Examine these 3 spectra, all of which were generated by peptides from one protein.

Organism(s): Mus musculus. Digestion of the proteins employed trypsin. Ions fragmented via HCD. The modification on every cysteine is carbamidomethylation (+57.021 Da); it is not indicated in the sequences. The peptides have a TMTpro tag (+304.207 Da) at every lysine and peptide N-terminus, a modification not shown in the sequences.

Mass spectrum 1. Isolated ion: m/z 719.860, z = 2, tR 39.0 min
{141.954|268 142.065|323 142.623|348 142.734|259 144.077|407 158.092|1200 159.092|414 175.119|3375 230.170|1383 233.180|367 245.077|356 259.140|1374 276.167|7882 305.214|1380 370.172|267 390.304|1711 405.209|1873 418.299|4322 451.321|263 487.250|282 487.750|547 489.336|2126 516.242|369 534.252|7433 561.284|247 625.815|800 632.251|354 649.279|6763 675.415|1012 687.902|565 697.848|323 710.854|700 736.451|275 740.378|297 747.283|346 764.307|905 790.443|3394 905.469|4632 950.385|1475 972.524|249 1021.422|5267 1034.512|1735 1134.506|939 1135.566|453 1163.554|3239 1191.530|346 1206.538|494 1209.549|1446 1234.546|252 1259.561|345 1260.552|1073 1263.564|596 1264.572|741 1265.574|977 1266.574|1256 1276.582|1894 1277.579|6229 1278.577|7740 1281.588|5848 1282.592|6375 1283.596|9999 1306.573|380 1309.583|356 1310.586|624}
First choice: IAWDDEETR
Confidence in the match: confident, 99%
Not ruled out: -
Ions assigned: 158.092 is y1-NH3, 159.092 is Imm-W, 175.119 is y1, 245.077 is int(DE), 259.140 is y2-NH3, 276.167 is y2, 305.214 is whole tag, 390.304 is a1, 405.209 is y3, 418.299 is b1, 489.336 is b2, 516.242 is y4-H2O, 534.252 is y4, 632.251 is y5-NH3, 649.279 is y5, 675.415 is b3, 710.854 is p-H2O²⁺, 747.283 is y6-NH3, 764.307 is y6, 790.443 is b4, 905.469 is b5, 950.385 is y7, 1021.422 is y8, 1034.512 is b6, 1135.566 is a7, 1163.554 is b7

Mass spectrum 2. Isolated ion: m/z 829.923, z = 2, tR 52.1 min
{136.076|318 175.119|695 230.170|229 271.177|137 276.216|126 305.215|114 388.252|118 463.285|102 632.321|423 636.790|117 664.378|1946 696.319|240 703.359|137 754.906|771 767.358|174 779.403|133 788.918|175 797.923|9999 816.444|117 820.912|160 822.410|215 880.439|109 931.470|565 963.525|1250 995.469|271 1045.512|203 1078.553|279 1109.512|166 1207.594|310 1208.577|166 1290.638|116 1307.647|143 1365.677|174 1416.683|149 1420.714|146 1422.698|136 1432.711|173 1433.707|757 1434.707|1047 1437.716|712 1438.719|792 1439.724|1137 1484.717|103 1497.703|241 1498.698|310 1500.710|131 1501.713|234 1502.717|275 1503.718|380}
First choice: M[Oxidation]EDALDNYVIR
Confidence in the match: confident, 99%
Not ruled out: -
Ions assigned: 136.076 is Imm-Y, 175.119 is y1, 271.177 is y2-NH3, 305.215 is whole tag, 632.321 is b3-CH4SO, 664.378 is y5, 696.319 is b3, 703.359 is b4-CH4SO, 767.358 is b4, 779.403 is y6, 797.923 is p-CH4SO²⁺, 816.444 is b5-CH4SO, 820.912 is p-H2O²⁺, 880.439 is b5, 931.470 is b6-CH4SO, 963.525 is y8, 995.469 is b6, 1045.512 is b7-CH4SO, 1078.553 is y9, 1109.512 is b7, 1207.594 is y10, 1208.577 is b8-CH4SO, 1307.647 is b9-CH4SO, 1484.717 is b10

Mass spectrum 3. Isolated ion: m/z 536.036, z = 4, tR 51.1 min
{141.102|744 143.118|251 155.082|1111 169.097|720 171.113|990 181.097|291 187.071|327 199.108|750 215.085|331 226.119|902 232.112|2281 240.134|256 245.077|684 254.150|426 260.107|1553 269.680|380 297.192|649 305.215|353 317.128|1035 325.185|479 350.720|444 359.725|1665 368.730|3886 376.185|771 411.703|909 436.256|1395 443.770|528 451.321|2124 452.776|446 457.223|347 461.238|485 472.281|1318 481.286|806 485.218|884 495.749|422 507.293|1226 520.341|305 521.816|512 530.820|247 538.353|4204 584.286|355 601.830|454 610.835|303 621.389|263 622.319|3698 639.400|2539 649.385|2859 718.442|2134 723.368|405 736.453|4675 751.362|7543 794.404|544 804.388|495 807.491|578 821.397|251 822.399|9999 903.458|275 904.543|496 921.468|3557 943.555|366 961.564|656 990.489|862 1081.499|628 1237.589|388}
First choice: MADEAVCVGPAPTSK
Confidence in the match: confident, 99%
Not ruled out: -
Ions assigned: 141.102 is int(PA-CO), 143.118 is int(AV-CO), 155.082 is int(GP), 169.097 is int(PA), 171.113 is int(AV), 181.097 is int(PT-H2O), 187.071 is int(AD), 199.108 is int(PT), 226.119 is int(GPA), 232.112 is int(VC-CO), 245.077 is int(DE), 254.150 is int(VGP), 260.107 is int(VC), 269.680 is y2²⁺, 305.215 is whole tag, 317.128 is int(CVG), 325.185 is int(VGPA), 359.725 is y4-H2O²⁺, 368.730 is y4²⁺, 436.256 is b1, 443.770 is y6-H2O²⁺, 451.321 is y1, 452.776 is y6²⁺, 472.281 is y7-H2O²⁺, 481.286 is y7²⁺, 507.293 is b2, 520.341 is y2-H2O, 521.816 is y8-H2O²⁺, 530.820 is y8²⁺, 538.353 is y2, 601.830 is y9-H2O²⁺, 610.835 is y9²⁺, 621.389 is y3-H2O, 622.319 is b3, 639.400 is y3, 718.442 is y4-H2O, 723.368 is a4, 736.453 is y4, 751.362 is b4, 794.404 is a5, 804.388 is b5-H2O, 807.491 is y5, 822.399 is b5, 903.458 is b6-H2O, 904.543 is y6, 921.468 is b6, 943.555 is y7-H2O, 961.564 is y7, 1081.499 is b7, 1237.589 is b9

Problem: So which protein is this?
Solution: Propionyl-CoA carboxylase alpha chain, mitochondrial (Pcca, Q91ZA3).

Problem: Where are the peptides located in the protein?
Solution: MADEAVCVGPAPTSK (101-115), IAWDDEETR (227-235), MEDALDNYVIR (462-472).

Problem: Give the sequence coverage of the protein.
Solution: 5% (35 of 724 residues).